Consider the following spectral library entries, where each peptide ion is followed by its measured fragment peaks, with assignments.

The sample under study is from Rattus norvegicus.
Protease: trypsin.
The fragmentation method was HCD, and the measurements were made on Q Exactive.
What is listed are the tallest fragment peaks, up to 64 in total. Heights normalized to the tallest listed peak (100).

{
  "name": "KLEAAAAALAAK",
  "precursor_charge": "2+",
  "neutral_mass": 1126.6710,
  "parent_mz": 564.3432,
  "mz_values": [147.1124, 155.1176, 175.1185, 195.1127, 197.1634, 200.1380, 213.1227, 218.1490, 224.1748, 225.1591, 242.1859, 256.1648, 272.1233, 285.1553, 289.1862, 314.1690, 325.1509, 327.2020, 336.1917, 343.1591, 353.2187, 356.1921, 371.2264, 396.1856, 398.2394, 402.2718, 414.1983, 421.2547, 424.2542, 441.2837, 442.2659, 456.2440, 469.2766, 473.3074, 482.2598, 485.2357, 507.2195, 513.3026, 527.2794, 540.3134, 540.7230, 544.3519, 555.7250, 555.8140, 556.3375, 584.3376, 598.3199, 615.3795, 655.3760, 669.3535, 674.0186, 686.4197, 709.3939, 711.4014, 726.4130, 757.4606, 839.4944, 868.4854, 886.4952, 910.5316, 981.5585, 999.5802, 1001.5793, 1009.5626],
  "intensity_values": [32.3, 4.2, 3.9, 3.5, 16.1, 4.5, 5.4, 30.6, 12.4, 5.3, 13.1, 4.3, 4.0, 9.5, 29.3, 8.4, 4.6, 8.7, 3.8, 5.3, 15.4, 12.0, 9.1, 8.7, 19.5, 17.9, 9.6, 4.5, 5.3, 3.8, 10.2, 3.5, 18.0, 15.9, 3.5, 25.2, 4.5, 8.6, 11.3, 11.8, 4.1, 14.9, 14.4, 5.6, 3.7, 4.6, 27.1, 26.2, 15.4, 10.0, 3.5, 38.0, 3.9, 4.2, 45.3, 35.4, 24.9, 4.4, 100.0, 14.3, 7.9, 46.0, 4.5, 4.8],
  "label": ["y1+", "", "", "", "", "y2-H2O+", "", "y2+", "b2-H2O+", "b2-NH3+", "b2+", "int(AAL)", "int(EAA)", "int(AAAA)", "y3+", "int(LEA)", "", "int(AAAL)", "", "int(EAAA)", "b3-H2O+", "", "b3+", "", "", "y4+", "", "", "b4-H2O+", "", "b4+", "", "", "y5+", "", "", "", "b5+", "", "", "", "y6+", "", "", "", "b6+", "", "y7+", "b7+", "", "", "y8+", "b8-NH3+", "", "b8+", "y9+", "b9+", "y10-H2O+", "y10+", "b10+", "b11+", "y11+", "", ""]
}
Reliability: 99%

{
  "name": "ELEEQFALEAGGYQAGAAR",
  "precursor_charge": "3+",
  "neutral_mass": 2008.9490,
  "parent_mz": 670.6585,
  "mz_values": [147.1125, 157.1333, 173.1288, 175.1187, 183.0764, 193.0964, 197.1282, 201.1229, 215.1391, 217.0812, 225.1227, 229.1157, 240.0975, 241.0805, 243.1332, 258.1077, 259.0887, 278.1532, 314.1731, 354.1667, 357.1770, 360.0305, 361.0262, 369.1406, 372.1759, 374.2139, 387.1540, 413.2165, 445.2514, 470.2611, 483.2065, 548.7919, 556.2867, 560.2833, 572.2698, 573.3101, 611.2640, 613.3343, 629.2776, 631.3914, 689.3229, 718.3467, 719.3406, 736.3725, 758.3361, 760.3625, 776.3422, 777.3644, 793.3936, 829.3725, 833.3923, 847.3854, 850.4153, 873.4466, 921.4520, 960.4642, 986.5303, 1030.5454, 1032.4974, 1050.4951, 1097.5725, 1114.5930, 1129.6077, 1163.5746],
  "intensity_values": [7.8, 7.0, 8.6, 25.2, 8.3, 11.3, 15.9, 32.0, 23.0, 9.5, 9.2, 11.5, 9.5, 13.4, 27.4, 11.5, 9.1, 9.2, 9.3, 9.8, 28.0, 7.9, 11.4, 14.6, 7.1, 49.0, 11.6, 10.4, 68.7, 9.0, 9.6, 15.7, 19.7, 10.6, 7.4, 55.8, 9.4, 10.1, 9.6, 10.8, 11.7, 8.6, 8.0, 27.3, 21.4, 31.8, 15.2, 7.6, 42.3, 12.6, 9.6, 23.9, 100.0, 51.6, 64.0, 7.2, 37.2, 7.5, 7.5, 32.4, 8.5, 7.3, 9.3, 8.4],
  "label": ["", "", "", "y1+", "", "", "", "", "a2+", "", "b2-H2O+", "", "int(EQ-H2O)", "", "b2+", "int(EQ)", "", "", "int(ALE)", "b3-H2O+", "", "", "", "", "b3+", "y4+", "", "", "y5+", "", "b4-H2O+", "", "y6-NH3+", "", "", "y6+", "b5-H2O+", "", "b5+", "", "", "", "y7-NH3+", "y7+", "b6-H2O+", "", "b6+", "", "y8+", "b7-H2O+", "y9-NH3+", "b7+", "y9+", "", "y10+", "b8+", "", "", "", "y11+", "", "", "", "y12+"]
}
Reliability: 99%

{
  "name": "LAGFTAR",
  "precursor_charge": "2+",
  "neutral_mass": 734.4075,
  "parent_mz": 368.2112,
  "mz_values": [147.1126, 155.0818, 157.1333, 158.0923, 159.1126, 173.0922, 173.1289, 175.0869, 175.1188, 177.1022, 185.1283, 187.1074, 200.1388, 201.1236, 205.0968, 217.0973, 228.1351, 229.1303, 230.1497, 242.1497, 245.0909, 246.1559, 248.1603, 251.1016, 258.1465, 260.1955, 262.1183, 277.1178, 306.1441, 326.1374, 327.0766, 329.1977, 330.1784, 331.1773, 343.1620, 345.1758, 345.2224, 347.2030, 359.1710, 363.1860, 377.1793, 458.2590, 476.2706, 494.2705, 507.2698, 516.2579, 533.2769, 534.2671, 535.2773, 536.3073, 547.2968, 548.3122, 551.2053, 551.2928, 555.2695, 573.2860, 578.3094, 590.3153, 605.3069, 622.3296, 622.4341, 632.3138, 647.3306, 665.3508],
  "intensity_values": [7.4, 1.2, 31.0, 4.4, 8.8, 6.5, 5.1, 1.8, 16.2, 4.3, 16.1, 1.3, 1.1, 1.5, 1.6, 6.6, 1.7, 2.1, 1.8, 1.8, 3.8, 2.3, 20.8, 1.1, 1.1, 1.1, 6.0, 1.5, 5.2, 1.1, 2.3, 1.2, 8.2, 1.3, 1.2, 1.3, 1.3, 10.9, 5.1, 6.7, 2.3, 1.3, 7.3, 6.2, 1.7, 1.8, 4.3, 2.1, 1.4, 3.7, 5.2, 1.3, 1.9, 100.0, 1.2, 9.1, 1.2, 11.9, 1.6, 72.5, 1.1, 1.3, 1.2, 3.4],
  "label": ["", "int(TA-H2O)", "a2+", "y1-NH3+", "", "int(TA)", "", "", "y1+", "int(GF-CO)", "b2+", "", "", "", "int(GF)", "", "", "y2-NH3+", "", "b3+", "", "y2+", "", "", "", "", "", "", "int(GFT)", "", "", "", "y3-NH3+", "", "", "", "", "y3+", "", "", "int(AGFT)", "", "", "y4+", "", "", "y5-H2O+", "y5-NH3+", "", "", "", "", "", "y5+", "", "", "", "", "y6-NH3+", "y6+", "", "", "", ""]
}
Reliability: 99%

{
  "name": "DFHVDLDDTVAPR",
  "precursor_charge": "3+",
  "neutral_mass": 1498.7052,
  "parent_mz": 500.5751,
  "mz_values": [142.0863, 158.0924, 159.0918, 169.0972, 171.0763, 173.1284, 175.1191, 175.1335, 182.0816, 187.1076, 189.0874, 199.0712, 201.1233, 209.1396, 215.1020, 217.0810, 231.0610, 235.1076, 237.1348, 245.1240, 255.1447, 262.1505, 272.1713, 277.1548, 285.1336, 302.0847, 307.1865, 319.1109, 326.1815, 334.1512, 343.1657, 343.2085, 351.1341, 352.1641, 356.1707, 382.1499, 400.1608, 409.2203, 426.2193, 442.2182, 442.2766, 442.3387, 540.2587, 543.2609, 543.3271, 580.2711, 596.2418, 612.3695, 614.2556, 640.3395, 655.2841, 658.3528, 672.3570, 695.2966, 699.3445, 727.3392, 766.3179, 773.3775, 784.3278, 785.4480, 842.3680, 957.3956, 1040.4392, 1058.4417],
  "intensity_values": [5.9, 2.6, 10.6, 7.7, 4.3, 6.3, 37.9, 2.4, 4.7, 60.2, 4.3, 5.0, 7.4, 4.7, 12.7, 2.5, 2.1, 9.5, 7.2, 2.2, 22.4, 6.1, 36.2, 2.3, 2.7, 5.1, 5.2, 7.7, 6.8, 2.4, 2.5, 100.0, 5.4, 9.7, 2.1, 11.2, 53.6, 8.8, 6.1, 5.0, 73.7, 2.3, 16.2, 2.8, 20.5, 7.0, 2.3, 2.3, 41.8, 8.0, 16.9, 14.1, 6.7, 5.2, 6.1, 23.7, 6.8, 2.2, 40.7, 3.5, 19.3, 19.5, 11.4, 4.7],
  "label": ["", "y1-NH3+", "", "int(AP)", "", "int(TV-CO)", "y1+", "", "", "int(VD-CO)", "int(DT-CO)", "int(DT-H2O)", "int(TV)", "int(HV-CO)", "int(VD)", "int(DT)", "int(DD)", "a2+", "int(HV)", "", "y2-NH3+", "", "y2+", "", "int(FH)", "", "", "", "y3-NH3+", "", "", "y3+", "", "int(HVD)", "", "b3-H2O+", "b3+", "", "", "", "y4+", "", "", "", "y5+", "", "b5-H2O+", "", "b5+", "y6-H2O+", "", "y6+", "", "", "a6+", "b6+", "", "y7+", "", "", "b7+", "b8+", "b9-H2O+", "b9+"]
}
Reliability: 99%